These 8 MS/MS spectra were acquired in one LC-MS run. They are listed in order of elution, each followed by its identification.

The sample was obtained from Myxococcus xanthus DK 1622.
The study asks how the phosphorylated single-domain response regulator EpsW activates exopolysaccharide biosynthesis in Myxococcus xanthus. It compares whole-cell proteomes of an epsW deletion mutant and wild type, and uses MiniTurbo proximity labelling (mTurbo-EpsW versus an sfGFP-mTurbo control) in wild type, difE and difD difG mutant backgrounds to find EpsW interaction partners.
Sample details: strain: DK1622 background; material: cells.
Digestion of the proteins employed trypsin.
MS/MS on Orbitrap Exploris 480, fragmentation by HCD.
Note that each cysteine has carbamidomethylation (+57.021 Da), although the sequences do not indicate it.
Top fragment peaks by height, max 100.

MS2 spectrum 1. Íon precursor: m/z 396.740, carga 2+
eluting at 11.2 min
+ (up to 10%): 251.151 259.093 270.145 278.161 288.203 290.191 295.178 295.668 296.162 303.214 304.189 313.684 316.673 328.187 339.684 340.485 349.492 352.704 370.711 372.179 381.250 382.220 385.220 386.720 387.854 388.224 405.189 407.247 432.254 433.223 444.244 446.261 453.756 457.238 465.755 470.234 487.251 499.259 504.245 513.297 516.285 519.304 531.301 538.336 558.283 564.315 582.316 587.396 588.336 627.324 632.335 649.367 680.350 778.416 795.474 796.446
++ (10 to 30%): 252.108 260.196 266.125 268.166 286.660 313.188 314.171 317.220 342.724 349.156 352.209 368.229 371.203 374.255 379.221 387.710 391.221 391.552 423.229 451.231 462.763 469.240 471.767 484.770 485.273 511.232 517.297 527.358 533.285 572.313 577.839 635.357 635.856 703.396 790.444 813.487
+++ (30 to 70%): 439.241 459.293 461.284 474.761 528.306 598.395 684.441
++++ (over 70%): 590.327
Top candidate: GHAPGILK
Posterior probability: 0.90
Molecular formula: C36H61N11O9
Matched intensity: 9%
Precursor neutral mass: 791.465 Da
Fragment ions:
| m/z | ion |
|---|---|
| 260.20 | y2 |
| 266.13 | b3 |
| 368.23 | y7 2+ |
| 388.22 | precursor-NH3 2+ |
| 527.36 | y5 |
| 533.29 | b6 |
| 598.40 | y6 |
Probable second peptide in the scan: QIASSIESAKR/3 at m/z 397.22, with y2 303.21, b3 313.19, y3 374.26, y4 461.28, b5 487.25, y5 590.33, y7 790.44

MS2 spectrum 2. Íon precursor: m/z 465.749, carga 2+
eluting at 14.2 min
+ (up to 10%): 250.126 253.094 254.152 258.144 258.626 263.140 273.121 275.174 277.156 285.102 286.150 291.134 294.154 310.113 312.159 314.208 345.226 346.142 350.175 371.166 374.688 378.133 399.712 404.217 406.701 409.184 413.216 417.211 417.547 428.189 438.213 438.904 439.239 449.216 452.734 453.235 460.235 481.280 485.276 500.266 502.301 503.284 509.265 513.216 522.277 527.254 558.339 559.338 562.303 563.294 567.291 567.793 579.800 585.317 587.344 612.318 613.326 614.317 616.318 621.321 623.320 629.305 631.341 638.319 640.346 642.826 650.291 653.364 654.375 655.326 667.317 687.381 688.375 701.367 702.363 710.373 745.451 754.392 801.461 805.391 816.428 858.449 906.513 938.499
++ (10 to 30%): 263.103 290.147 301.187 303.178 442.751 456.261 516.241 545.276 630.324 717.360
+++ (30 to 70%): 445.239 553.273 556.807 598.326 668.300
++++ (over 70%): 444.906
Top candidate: EGLENLQK
Posterior probability: 0.90
Molecular formula: C39H67N11O15
Matched intensity: 4%
Precursor neutral mass: 929.483 Da
Fragment ions:
| m/z | ion |
|---|---|
| 258.14 | y2-NH3 |
| 275.17 | y2 |
| 485.28 | y4-NH3 |
| 502.30 | y4 |
| 613.33 | y5-H2O |
| 614.32 | y5-NH3 |
| 631.34 | y5 |
| 638.32 | b6-H2O |
| 801.46 | y7 |

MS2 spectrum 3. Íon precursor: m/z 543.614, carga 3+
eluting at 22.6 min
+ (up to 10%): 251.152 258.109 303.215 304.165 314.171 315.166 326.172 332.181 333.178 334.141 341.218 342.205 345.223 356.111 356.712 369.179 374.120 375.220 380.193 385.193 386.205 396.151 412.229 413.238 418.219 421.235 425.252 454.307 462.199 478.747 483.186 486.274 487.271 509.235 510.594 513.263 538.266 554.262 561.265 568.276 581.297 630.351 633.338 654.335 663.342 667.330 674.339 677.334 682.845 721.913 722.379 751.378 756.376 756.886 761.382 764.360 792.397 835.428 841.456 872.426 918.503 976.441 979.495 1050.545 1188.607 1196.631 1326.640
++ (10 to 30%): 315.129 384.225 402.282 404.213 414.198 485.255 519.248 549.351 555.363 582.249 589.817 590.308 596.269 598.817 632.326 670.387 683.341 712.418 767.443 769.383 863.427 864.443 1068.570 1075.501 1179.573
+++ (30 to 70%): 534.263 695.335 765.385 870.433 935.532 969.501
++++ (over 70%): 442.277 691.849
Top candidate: VFGEQVVTHLDAEGK
Posterior probability: 0.99
Molecular formula: C72H113N19O24
Matched intensity: 43%
Precursor neutral mass: 1627.820 Da
Fragment ions:
| m/z | ion |
|---|---|
| 258.11 | internal AEG |
| 304.17 | b3 |
| 315.13 | internal GEQ |
| 315.17 | y3-H2O |
| 333.18 | y3 |
| 334.14 | internal FGE |
| 385.19 | y7 2+ |
| 386.21 | y4-H2O |
| 404.21 | y4 |
| 414.20 | internal GEQV |
| 462.20 | internal FGEQ |
| 485.26 | y9 2+ |
| 510.59 | y14 3+ |
| 561.27 | b5 |
| 589.82 | y11-H2O 2+ |
| 590.31 | y11-NH3 2+ |
| 598.82 | y11 2+ |
| 632.33 | y6 |
| 654.34 | y12-H2O 2+ |
| 663.34 | y12 2+ |
| 682.85 | y13-H2O 2+ |
| 683.34 | y13-NH3 2+ |
| 691.85 | y13 2+ |
| 751.38 | y7-H2O |
| 756.38 | y14-H2O 2+ |
| 765.39 | y14 2+ |
| 769.38 | y7 |
| 870.43 | y8 |
| 969.50 | y9 |
| 979.50 | b9-H2O |
| 1068.57 | y10 |
| 1196.63 | y11 |

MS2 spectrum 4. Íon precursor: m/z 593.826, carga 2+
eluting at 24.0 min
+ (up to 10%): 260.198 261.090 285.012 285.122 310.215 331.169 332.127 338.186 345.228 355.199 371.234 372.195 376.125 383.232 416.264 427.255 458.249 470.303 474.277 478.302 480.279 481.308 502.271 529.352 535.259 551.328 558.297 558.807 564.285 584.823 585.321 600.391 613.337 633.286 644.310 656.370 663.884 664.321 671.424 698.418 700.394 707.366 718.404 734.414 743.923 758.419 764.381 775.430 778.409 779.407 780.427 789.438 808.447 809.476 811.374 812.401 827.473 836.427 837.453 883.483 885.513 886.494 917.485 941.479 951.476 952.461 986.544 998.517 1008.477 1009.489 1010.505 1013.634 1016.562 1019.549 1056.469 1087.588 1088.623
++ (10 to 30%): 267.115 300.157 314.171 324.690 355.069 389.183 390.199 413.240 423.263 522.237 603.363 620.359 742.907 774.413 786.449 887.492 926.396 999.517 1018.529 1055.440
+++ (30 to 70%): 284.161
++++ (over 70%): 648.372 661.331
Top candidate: VAELLPPEYR
Posterior probability: 0.99
Molecular formula: C55H87N13O16
Matched intensity: 26%
Precursor neutral mass: 1185.637 Da
Fragment ions:
| m/z | ion |
|---|---|
| 300.16 | b3 |
| 314.17 | internal AEL |
| 331.17 | y5 2+ |
| 338.19 | y2 |
| 413.24 | b4 |
| 427.26 | internal AELL |
| 564.29 | y4 |
| 584.82 | precursor-H2O 2+ |
| 585.32 | precursor-NH3 2+ |
| 644.31 | y5-NH3 |
| 661.33 | y5 |
| 774.41 | y6 |
| 887.49 | y7 |
| 998.52 | y8-H2O |
| 999.52 | y8-NH3 |
| 1087.59 | y9 |
Probable second peptide in the scan: MEDFESSWR/2 at m/z 593.74, with b2 261.09, y4 535.26, y6 811.37, y7 926.40, y8 1055.44

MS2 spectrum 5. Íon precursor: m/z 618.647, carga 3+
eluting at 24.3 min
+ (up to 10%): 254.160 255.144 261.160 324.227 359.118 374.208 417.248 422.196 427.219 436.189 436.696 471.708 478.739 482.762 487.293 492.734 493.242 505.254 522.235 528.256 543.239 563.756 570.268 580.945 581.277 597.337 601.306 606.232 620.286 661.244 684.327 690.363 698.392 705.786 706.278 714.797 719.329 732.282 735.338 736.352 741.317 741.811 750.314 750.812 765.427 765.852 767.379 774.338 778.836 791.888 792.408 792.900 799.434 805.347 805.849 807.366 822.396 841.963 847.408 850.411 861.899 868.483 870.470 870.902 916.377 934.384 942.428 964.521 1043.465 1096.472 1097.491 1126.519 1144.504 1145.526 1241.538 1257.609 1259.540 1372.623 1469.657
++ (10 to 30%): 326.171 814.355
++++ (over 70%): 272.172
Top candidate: LPIYMDNHATTPLDPR
Posterior probability: 0.99
Molecular formula: C82H128N22O25S
Matched intensity: 51%
Precursor neutral mass: 1852.919 Da
Fragment ions:
| m/z | ion |
|---|---|
| 254.16 | y2-H2O |
| 255.14 | y2-NH3 |
| 272.17 | y2 |
| 324.23 | b3 |
| 326.17 | internal PLD |
| 374.21 | internal PIY |
| 427.22 | y8-NH3 2+ |
| 487.29 | b4 |
| 492.73 | b8 2+ |
| 505.25 | internal PIYM |
| 528.26 | b9 2+ |
| 570.27 | b10-NH3 2+ |
| 597.34 | y5 |
| 620.29 | b11-H2O 2+ |
| 684.33 | y12 2+ |
| 698.39 | y6 |
| 765.85 | y13 2+ |
| 791.89 | b14 2+ |
| 799.43 | y7 |
| 822.40 | y14 2+ |
| 847.41 | b7 |
| 870.47 | y8 |
| 1257.61 | b11 |

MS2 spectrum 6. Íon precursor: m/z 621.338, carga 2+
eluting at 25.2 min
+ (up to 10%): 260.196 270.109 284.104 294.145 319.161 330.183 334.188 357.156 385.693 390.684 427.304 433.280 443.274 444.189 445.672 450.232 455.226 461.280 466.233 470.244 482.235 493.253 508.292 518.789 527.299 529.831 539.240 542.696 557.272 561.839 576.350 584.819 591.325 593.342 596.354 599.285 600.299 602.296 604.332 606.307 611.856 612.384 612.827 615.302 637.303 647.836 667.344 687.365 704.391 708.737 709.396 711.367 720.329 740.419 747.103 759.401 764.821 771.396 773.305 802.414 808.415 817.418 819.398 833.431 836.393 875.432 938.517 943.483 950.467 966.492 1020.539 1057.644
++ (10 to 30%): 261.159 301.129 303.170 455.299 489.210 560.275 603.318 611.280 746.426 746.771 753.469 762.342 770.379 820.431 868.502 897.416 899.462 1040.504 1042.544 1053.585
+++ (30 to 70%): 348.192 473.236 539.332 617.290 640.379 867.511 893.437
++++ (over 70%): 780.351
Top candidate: STWNITPGPIR
Posterior probability: 0.98
Molecular formula: C56H88N16O16
Matched intensity: 21%
Precursor neutral mass: 1240.661 Da
Fragment ions:
| m/z | ion |
|---|---|
| 357.16 | b3-H2O |
| 489.21 | b4 |
| 518.79 | y9-NH3 2+ |
| 527.30 | y9 2+ |
| 539.33 | y5 |
| 602.30 | b5 |
| 612.83 | precursor-NH3 2+ |
| 640.38 | y6 |
| 753.47 | y7 |
| 867.51 | y8 |
| 1053.59 | y9 |

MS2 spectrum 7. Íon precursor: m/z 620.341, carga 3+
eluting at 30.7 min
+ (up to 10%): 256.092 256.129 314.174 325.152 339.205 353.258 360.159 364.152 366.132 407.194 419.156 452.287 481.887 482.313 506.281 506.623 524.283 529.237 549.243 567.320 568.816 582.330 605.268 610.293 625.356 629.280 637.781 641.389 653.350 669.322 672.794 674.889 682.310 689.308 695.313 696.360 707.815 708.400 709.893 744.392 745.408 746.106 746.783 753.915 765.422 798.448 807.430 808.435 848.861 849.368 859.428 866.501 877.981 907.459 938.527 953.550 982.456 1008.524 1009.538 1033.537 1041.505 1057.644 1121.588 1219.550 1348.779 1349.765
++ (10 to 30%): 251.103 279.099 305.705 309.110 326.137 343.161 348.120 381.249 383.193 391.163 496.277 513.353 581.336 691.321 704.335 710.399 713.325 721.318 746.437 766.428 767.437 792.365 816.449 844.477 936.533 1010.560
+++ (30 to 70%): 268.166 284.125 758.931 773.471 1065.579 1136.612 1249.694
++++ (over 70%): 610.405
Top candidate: NLDPAVLAEYYPPLRK
Posterior probability: 0.99
Molecular formula: C87H135N21O24
Matched intensity: 54%
Precursor neutral mass: 1858.001 Da
Fragment ions:
| m/z | ion |
|---|---|
| 268.17 | internal PAV |
| 284.13 | internal DPA |
| 305.71 | y5 2+ |
| 314.17 | internal LAE |
| 325.15 | b3-H2O |
| 326.14 | b3-NH3 |
| 343.16 | b3 |
| 364.15 | internal AEY |
| 381.25 | internal PAVL |
| 383.19 | internal DPAV |
| 452.29 | internal PAVLA |
| 513.35 | y4 |
| 524.28 | y8-H2O 2+ |
| 568.82 | y9 2+ |
| 581.34 | internal PAVLAE |
| 582.33 | y15 3+ |
| 610.41 | y5 |
| 625.36 | y10 2+ |
| 674.89 | y11 2+ |
| 710.40 | y12 2+ |
| 758.93 | y13 2+ |
| 773.47 | y6 |
| 807.43 | y14-H2O 2+ |
| 816.45 | y14 2+ |
| 936.53 | y7 |
| 1065.58 | y8 |
| 1136.61 | y9 |
| 1249.69 | y10 |
| 1348.78 | y11 |

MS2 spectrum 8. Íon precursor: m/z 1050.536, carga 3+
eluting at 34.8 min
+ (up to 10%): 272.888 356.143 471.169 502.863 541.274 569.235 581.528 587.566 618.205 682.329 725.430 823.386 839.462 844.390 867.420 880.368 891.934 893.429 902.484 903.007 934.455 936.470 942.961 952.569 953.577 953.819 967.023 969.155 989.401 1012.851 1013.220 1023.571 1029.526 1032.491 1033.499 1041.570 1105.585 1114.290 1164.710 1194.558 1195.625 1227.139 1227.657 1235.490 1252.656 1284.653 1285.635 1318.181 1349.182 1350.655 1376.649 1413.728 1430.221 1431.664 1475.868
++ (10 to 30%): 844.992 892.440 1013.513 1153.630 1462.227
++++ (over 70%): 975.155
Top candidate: ILPEEDM[Oxidation]PYLEDGRPVDIVLNPLGVPSR
Posterior probability: 0.90
Molecular formula: C140H225N35O45S
Matched intensity: 62%
Precursor neutral mass: 3148.586 Da
Fragment ions:
| m/z | ion |
|---|---|
| 356.14 | internal PEE |
| 471.17 | internal PEED |
| 618.21 | internal PEEDM[Oxidation] |
| 725.43 | y7 |
| 839.46 | y8 |
| 844.39 | b7 |
| 844.99 | y16 2+ |
| 952.57 | y9 |
| 967.02 | y18 2+ |
| 975.16 | y26 3+ |
| 1012.85 | y27 3+ |
| 1023.57 | y19 2+ |
| 1153.63 | y21 2+ |
| 1164.71 | y11 |
| 1227.14 | y22 2+ |
| 1252.66 | y23-CH4SO 2+ |
| 1284.65 | y23 2+ |
| 1318.18 | b23 2+ |
| 1349.18 | y24 2+ |
| 1413.73 | y25 2+ |
| 1430.22 | y26-CH4SO 2+ |
| 1462.23 | y26 2+ |
| 1475.87 | y14 |